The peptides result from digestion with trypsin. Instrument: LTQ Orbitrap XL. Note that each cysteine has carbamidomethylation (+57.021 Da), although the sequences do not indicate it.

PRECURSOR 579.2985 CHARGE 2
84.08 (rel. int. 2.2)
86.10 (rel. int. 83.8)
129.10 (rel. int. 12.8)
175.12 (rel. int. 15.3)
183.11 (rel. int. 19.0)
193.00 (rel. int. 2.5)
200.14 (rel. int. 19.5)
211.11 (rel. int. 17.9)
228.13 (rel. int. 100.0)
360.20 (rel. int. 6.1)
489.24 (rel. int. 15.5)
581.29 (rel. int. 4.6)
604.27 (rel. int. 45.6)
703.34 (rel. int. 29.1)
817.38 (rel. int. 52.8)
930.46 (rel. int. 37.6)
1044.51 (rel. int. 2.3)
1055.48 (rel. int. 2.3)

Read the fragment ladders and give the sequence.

The precursor sits at m/z 579.2985 with charge 2+, so the neutral mass is 1156.582 Da.

y ions in order from the C-terminus, measured from water plus a proton (19.018):
y1 175.12: +156.10 = R
y3 360.20: +185.08 = a gap that may be A + N, or G + Q (this step gives no order)
y4 489.24: +129.04 = E
y5 604.27: +115.03 = D
y6 703.34: +99.07 = V
y7 817.38: +114.04 = N
y8 930.46: +113.08 = L/I
y9 1044.51: +114.05 = N
From the end of the y ladder to the whole peptide (MH+): 113.08 = L/I

Combined: LNLNVDE[185.08]R. These steps give only the mass of each gap. Any L could be I.

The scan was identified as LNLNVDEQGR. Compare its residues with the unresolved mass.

QG accounts for the 185.08 gap (calc. 185.080).
Total: 1156.584 Da calculated, 1156.582 Da from the precursor.

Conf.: 99%
Fragment assignments: 228.13 [b2], 86.10 [imm. L/I], 817.38 [y7], 604.27 [y5], 930.46 [y8], 703.34 [y6], 200.14 [a2], 211.11 [b2-NH3], 489.24 [y4], 175.12 [y1], 360.20 [y3], 1044.51 [y9]